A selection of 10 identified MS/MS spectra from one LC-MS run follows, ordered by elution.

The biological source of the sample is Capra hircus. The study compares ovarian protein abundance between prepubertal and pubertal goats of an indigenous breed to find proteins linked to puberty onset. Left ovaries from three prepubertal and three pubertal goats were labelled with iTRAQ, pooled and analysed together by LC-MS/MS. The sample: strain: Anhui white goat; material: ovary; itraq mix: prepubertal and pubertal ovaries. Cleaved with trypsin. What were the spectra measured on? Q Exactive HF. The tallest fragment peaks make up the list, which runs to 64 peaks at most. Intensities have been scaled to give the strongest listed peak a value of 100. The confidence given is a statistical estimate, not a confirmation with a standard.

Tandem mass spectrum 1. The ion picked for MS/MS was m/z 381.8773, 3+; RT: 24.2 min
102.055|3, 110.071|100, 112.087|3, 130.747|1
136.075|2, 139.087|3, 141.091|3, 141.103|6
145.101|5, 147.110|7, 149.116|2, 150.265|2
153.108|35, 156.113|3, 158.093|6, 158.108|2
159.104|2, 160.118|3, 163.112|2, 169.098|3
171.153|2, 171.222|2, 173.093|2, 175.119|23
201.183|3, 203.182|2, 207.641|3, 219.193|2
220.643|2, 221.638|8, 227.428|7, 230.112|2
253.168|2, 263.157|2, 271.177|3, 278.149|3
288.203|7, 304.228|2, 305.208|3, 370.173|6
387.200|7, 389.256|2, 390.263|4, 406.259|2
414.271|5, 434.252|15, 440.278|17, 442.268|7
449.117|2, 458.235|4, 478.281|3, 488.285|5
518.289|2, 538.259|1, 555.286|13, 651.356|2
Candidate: (+304.21)-HFPAPDR, probability 95%
Explained intensity: 53%
Precursor neutral mass: 1142.610 Da
Peaks accounted for:
Imm-H: 110.071
Imm-R-NH3: 112.087
int(PA-CO): 141.103
y1-NH3: 158.093
int(PA): 169.098
y1: 175.119
b1 2+: 221.638
y5 2+: 278.149
y3-NH3: 370.173
y3: 387.200
a1: 414.271
b1: 442.268
y4: 458.235
y5-NH3: 538.259
y5: 555.286

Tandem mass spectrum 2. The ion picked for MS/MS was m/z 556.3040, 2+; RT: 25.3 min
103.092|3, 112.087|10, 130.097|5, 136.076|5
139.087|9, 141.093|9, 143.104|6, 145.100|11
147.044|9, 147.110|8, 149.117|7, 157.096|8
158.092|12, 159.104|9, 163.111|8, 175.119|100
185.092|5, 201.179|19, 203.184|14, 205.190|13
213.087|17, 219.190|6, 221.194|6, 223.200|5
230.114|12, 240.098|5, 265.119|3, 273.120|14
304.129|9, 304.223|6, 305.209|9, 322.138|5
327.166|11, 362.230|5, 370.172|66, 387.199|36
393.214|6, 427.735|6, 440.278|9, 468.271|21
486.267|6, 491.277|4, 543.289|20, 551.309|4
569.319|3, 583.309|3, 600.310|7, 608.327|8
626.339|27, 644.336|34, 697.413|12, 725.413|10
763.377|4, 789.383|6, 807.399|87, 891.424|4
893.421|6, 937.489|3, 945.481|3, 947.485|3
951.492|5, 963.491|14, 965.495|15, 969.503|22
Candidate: (+304.21)-YTGVPDR, probability 98%
Explained intensity: 52%
Precursor neutral mass: 1110.593 Da
Peaks accounted for:
Imm-R-NH3: 112.087
Imm-Y: 136.076
int(GV): 157.096
y1-NH3: 158.092
y1: 175.119
int(PD-CO): 185.092
int(PD): 213.087
y2-NH3: 273.120
y3-NH3: 370.172
y3: 387.199
a1: 440.278
b1: 468.271
y4: 486.267
y5: 543.289
b2-H2O: 551.309
b2: 569.319
b3-H2O: 608.327
b3: 626.339
y6: 644.336
a4: 697.413
b4: 725.413
b6: 937.489

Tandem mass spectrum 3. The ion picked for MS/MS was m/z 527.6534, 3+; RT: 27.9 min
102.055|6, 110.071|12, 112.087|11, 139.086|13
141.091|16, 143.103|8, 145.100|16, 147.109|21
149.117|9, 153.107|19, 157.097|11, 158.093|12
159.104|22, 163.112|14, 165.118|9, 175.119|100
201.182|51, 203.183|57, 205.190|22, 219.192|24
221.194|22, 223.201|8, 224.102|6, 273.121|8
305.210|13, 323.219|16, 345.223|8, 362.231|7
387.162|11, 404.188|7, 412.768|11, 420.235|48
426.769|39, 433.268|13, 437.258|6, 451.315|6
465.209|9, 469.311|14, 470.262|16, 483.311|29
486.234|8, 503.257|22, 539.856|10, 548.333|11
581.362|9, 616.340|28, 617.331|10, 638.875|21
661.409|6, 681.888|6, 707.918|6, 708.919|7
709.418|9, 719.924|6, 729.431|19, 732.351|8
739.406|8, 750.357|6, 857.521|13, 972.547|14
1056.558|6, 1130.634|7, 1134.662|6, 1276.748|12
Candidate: (+304.21)-DK(+304.21)IIVNDR, probability 99%
Explained intensity: 37%
Organism: Capra hircus
Precursor neutral mass: 1579.938 Da
Peaks accounted for:
Imm-R-NH3: 112.087
y1-NH3: 158.093
y1: 175.119
y2-NH3: 273.121
whole tag: 305.210
y3-NH3: 387.162
y3: 404.188
b1: 420.235
b2 2+: 426.769
b3 2+: 483.311
y4-NH3: 486.234
y4: 503.257
b4 2+: 539.856
y7 2+: 581.362
y5: 616.340
y6: 729.431

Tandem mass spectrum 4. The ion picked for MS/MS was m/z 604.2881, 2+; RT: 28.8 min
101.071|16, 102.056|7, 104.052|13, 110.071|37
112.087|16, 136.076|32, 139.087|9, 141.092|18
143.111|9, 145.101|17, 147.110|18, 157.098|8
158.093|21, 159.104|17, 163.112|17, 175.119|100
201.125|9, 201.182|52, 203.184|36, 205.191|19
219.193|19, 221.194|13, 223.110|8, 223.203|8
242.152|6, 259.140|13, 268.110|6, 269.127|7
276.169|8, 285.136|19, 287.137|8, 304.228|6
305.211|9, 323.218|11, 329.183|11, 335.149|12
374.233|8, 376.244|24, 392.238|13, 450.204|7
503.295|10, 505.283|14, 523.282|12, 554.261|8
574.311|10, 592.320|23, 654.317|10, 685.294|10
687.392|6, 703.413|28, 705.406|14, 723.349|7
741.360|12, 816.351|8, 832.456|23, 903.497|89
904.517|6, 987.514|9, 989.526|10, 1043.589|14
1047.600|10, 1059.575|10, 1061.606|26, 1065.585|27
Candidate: (+304.21)-SMMSYER, probability 95%
Explained intensity: 28%
Precursor neutral mass: 1206.562 Da
Peaks accounted for:
Imm-E: 102.056
Imm-M: 104.052
Imm-R-NH3: 112.087
Imm-Y: 136.076
y1-NH3: 158.093
y1: 175.119
y2-NH3: 287.137
whole tag: 305.211
b1: 392.238
y3-NH3: 450.204
b2-H2O: 505.283
b2: 523.282
y4: 554.261
b3: 654.317
y5: 685.294
b4-H2O: 723.349
b4: 741.360
y6: 816.351

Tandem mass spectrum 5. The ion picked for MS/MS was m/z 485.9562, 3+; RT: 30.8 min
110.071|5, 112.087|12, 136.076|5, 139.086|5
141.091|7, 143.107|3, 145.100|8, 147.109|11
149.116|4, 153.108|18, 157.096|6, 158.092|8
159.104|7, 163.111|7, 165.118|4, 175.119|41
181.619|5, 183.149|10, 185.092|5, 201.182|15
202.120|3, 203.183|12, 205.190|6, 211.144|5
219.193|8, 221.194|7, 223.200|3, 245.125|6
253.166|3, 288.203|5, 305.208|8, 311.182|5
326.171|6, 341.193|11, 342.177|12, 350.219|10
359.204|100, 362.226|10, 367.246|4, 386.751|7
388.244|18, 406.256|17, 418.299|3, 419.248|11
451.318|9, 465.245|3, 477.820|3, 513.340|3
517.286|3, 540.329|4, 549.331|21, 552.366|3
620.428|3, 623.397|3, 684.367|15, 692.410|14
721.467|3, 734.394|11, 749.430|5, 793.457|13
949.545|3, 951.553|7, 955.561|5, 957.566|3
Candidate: (+304.21)-TPLRPLDPSR, probability 90%
Explained intensity: 51%
Organism: Capra hircus
Precursor neutral mass: 1454.847 Da
Peaks accounted for:
Imm-R-NH3: 112.087
int(PS-CO): 157.096
y1-NH3: 158.092
y1: 175.119
int(PL-CO): 183.149
int(PS): 185.092
int(PL): 211.144
y2-NH3: 245.125
int(PLD): 326.171
y3-H2O: 341.193
y3-NH3: 342.177
y3: 359.204
int(PLR): 367.246
b4 2+: 386.751
b1: 406.256
y9-NH3 2+: 517.286
b7-H2O 2+: 540.329
b7 2+: 549.331
y6: 684.367
int(PLRPLD): 692.410

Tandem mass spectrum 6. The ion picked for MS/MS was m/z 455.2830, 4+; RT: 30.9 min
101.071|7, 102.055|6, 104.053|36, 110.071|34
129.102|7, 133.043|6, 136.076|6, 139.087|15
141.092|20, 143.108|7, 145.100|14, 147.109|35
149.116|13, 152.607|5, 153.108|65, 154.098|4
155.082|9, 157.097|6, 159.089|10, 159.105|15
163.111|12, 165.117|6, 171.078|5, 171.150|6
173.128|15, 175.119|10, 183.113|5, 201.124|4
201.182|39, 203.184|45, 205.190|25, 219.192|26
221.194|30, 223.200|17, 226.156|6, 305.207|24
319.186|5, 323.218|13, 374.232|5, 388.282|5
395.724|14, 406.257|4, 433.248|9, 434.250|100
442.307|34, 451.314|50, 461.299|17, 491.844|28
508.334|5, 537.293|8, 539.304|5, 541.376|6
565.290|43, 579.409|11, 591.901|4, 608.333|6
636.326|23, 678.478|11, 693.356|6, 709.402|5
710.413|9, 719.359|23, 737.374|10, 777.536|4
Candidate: (+304.21)-EMATVVK(+304.21)K(+304.21), probability 99%
Explained intensity: 38%
Precursor neutral mass: 1817.103 Da
Peaks accounted for:
Imm-E: 102.055
Imm-M: 104.053
whole tag: 305.207
a1: 406.257
b1: 434.250
y2 2+: 442.307
y1: 451.314
y3 2+: 491.844
a2: 537.293
y4 2+: 541.376
b2: 565.290
y5 2+: 591.901
a3: 608.333
b3: 636.326
b4-H2O: 719.359
b4: 737.374

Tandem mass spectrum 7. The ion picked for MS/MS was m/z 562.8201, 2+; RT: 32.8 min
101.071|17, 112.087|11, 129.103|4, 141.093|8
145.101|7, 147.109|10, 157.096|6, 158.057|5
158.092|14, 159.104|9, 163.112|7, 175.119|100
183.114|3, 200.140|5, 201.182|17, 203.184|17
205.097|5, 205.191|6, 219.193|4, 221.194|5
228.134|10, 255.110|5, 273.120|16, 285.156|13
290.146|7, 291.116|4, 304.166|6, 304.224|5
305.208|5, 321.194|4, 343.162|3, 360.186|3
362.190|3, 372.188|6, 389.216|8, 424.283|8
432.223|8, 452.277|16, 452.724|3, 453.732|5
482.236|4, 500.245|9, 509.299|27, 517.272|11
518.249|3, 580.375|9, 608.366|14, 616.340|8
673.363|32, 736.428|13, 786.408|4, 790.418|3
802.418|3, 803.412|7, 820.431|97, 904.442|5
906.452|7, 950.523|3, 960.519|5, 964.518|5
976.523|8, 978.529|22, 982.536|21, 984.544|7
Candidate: (+304.21)-FGVQVDR, probability 99%
Explained intensity: 51%
Precursor neutral mass: 1123.626 Da
Peaks accounted for:
Imm-Q: 101.071
Imm-R-NH3: 112.087
int(GV-CO): 129.103
int(GV): 157.096
y1-NH3: 158.092
y1: 175.119
int(VQ-CO): 200.140
int(VQ): 228.134
y2-NH3: 273.120
int(GVQ): 285.156
y2: 290.146
int(QVD): 343.162
y3-NH3: 372.188
y3: 389.216
a1: 424.283
b1: 452.277
y4-NH3: 500.245
b2: 509.299
y4: 517.272
a3: 580.375
b3: 608.366
y5: 616.340
y6: 673.363
b4: 736.428
b6: 950.523

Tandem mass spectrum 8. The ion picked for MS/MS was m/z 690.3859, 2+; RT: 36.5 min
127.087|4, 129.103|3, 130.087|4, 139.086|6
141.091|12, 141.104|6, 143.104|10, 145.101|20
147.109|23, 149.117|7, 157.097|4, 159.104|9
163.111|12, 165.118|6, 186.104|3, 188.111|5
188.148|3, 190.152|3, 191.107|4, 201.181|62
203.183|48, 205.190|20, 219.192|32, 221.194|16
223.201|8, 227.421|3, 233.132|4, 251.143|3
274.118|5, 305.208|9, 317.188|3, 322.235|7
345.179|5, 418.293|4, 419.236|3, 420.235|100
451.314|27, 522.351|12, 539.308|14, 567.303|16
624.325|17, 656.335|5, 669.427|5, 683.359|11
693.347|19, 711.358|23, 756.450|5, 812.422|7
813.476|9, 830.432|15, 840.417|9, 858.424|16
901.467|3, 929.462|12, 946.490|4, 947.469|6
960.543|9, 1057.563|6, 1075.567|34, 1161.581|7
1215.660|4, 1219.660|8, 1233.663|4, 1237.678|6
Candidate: (+304.21)-DFGSFAK(+304.21), probability 99%
Explained intensity: 42%
Precursor neutral mass: 1378.757 Da
Peaks accounted for:
whole tag: 305.208
b1: 420.235
y1: 451.314
y2: 522.351
a2: 539.308
b2: 567.303
b3: 624.325
y3: 669.427
a4: 683.359
b4-H2O: 693.347
b4: 711.358
y4: 756.450
y5: 813.476
a5: 830.432
b5-H2O: 840.417
b5: 858.424
a6: 901.467
b6: 929.462
y6: 960.543

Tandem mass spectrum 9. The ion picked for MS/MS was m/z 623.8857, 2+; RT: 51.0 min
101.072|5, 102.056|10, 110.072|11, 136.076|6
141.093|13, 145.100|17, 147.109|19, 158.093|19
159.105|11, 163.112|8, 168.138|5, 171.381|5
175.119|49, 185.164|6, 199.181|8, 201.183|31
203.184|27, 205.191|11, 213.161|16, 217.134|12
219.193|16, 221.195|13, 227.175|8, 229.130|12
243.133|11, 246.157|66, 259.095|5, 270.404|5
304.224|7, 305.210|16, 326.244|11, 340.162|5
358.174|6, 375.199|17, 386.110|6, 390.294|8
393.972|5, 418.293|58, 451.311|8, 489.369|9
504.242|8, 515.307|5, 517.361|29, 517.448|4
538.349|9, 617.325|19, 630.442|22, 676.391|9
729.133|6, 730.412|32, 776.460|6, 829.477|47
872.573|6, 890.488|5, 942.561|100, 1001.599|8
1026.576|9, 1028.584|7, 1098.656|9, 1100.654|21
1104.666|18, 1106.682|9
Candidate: (+304.21)-LVLLEEAR, probability 99%
Explained intensity: 51%
Precursor neutral mass: 1245.757 Da
Peaks accounted for:
Imm-E: 102.056
y1-NH3: 158.093
y1: 175.119
int(VL-CO): 185.164
int(LL-CO): 199.181
int(VL): 213.161
int(LL): 227.175
y2-NH3: 229.130
int(LE): 243.133
y2: 246.157
int(EE): 259.095
whole tag: 305.210
int(VLL): 326.244
y3-NH3: 358.174
y3: 375.199
b1: 418.293
a2: 489.369
y4: 504.242
b2: 517.361
y5: 617.325
b3: 630.442
y6: 730.412
y7: 829.477
b5: 872.573
b6: 1001.599

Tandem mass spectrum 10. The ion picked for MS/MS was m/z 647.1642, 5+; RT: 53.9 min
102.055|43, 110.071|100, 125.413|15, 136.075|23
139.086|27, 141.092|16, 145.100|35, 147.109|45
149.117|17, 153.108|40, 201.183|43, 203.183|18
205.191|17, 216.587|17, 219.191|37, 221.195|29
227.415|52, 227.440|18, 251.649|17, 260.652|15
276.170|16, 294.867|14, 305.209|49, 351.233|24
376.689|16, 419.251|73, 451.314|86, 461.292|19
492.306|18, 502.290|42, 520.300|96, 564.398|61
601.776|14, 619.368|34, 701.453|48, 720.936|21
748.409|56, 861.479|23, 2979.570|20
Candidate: (+304.21)-NTVEIFK(+304.21)FEEEENSLLHLK(+304.21), probability 90%
Explained intensity: 56%
Precursor neutral mass: 3230.785 Da
Peaks accounted for:
Imm-E: 102.055
Imm-H: 110.071
whole tag: 305.209
y3 2+: 351.233
b1: 419.251
y1: 451.314
a2: 492.306
b2-H2O: 502.290
b2: 520.300
y2: 564.398
b3: 619.368
y3: 701.453
b7 2+: 720.936
b4: 748.409